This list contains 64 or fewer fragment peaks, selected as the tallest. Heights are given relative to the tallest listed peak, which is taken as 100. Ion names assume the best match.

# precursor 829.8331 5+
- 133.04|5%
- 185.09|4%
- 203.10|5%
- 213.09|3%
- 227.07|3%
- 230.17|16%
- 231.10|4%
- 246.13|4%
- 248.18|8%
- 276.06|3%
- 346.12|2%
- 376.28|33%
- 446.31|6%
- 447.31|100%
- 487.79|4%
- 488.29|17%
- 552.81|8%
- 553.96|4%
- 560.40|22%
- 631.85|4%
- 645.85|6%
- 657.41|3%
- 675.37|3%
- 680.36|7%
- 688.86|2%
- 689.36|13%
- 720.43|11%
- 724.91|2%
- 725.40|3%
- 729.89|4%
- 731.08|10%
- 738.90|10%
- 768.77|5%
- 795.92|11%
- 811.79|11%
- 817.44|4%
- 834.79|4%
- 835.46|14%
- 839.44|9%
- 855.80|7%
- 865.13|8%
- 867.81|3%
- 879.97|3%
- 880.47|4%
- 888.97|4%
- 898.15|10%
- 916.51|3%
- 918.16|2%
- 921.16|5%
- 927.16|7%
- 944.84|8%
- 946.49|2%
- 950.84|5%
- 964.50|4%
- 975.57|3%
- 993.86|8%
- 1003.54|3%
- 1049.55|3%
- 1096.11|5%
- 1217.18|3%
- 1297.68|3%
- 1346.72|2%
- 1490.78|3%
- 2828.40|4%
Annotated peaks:
376.28  y1
447.31  y2
560.40  y3
720.43  y4
835.46  y5
964.50  y6
975.57  b4
488.29  b4²⁺
552.81  b5²⁺
645.85  b6²⁺
689.36  b7²⁺
738.90  b8²⁺
795.92  b9²⁺
839.44  b10²⁺
888.97  b11²⁺
1096.11  b13²⁺
731.08  b13³⁺
768.77  b14³⁺
1217.18  b15²⁺
811.79  b15³⁺
865.13  b16³⁺
1346.72  b17²⁺
898.15  b17³⁺
927.16  b18³⁺
950.84  b19³⁺
993.86  b20³⁺
817.44  y5-H2O
946.49  y6-H2O
680.36  b7-H2O²⁺
729.89  b8-H2O²⁺
879.97  b11-H2O²⁺
185.09  internal TT-H2O
203.10  internal TT
213.09  internal ET-H2O
231.10  internal ET
276.06  internal C(cam)D
346.12  internal TED
657.41  internal GK(tmt)IE
133.04  immonium C(cam)
230.17  cleaved tag
880.47  b11-H2O²⁺ isotope
Proposed peptide: (tmt)-LK(tmt)C(cam)DEWSVNSVGK(tmt)IEC(cam)VSAETTEDC(cam)IAK(tmt) (0.99)
Modified residues: a TMT 6/10/11-plex tag on the N-terminus, a TMT 6/10/11-plex tag on K2, carbamidomethylation on C3, a TMT 6/10/11-plex tag on K13, carbamidomethylation on C16, carbamidomethylation on C25 and a TMT 6/10/11-plex tag on K28; Molecular formula: C166[13C]16H298N40[15N]4O58S3; Calculated monoisotopic mass: 4144.1302 Da; Precursor error: -0.3 ppm; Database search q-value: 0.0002; Protein: Serotransferrin (TF, P02787); Residues: 372-399; Species: Homo sapiens

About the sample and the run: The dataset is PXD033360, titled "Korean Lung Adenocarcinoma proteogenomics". The analysed material came from Homo sapiens. Sample details: material: lung tissue; clinical group: never-smoker lung adenocarcinoma without EGFR or ALK alteration; extract: tryptic peptides, high-pH reversed-phase fraction, global proteome; fraction: 21. Enzyme: trypsin. Which instrument and fragmentation? Q Exactive and HCD.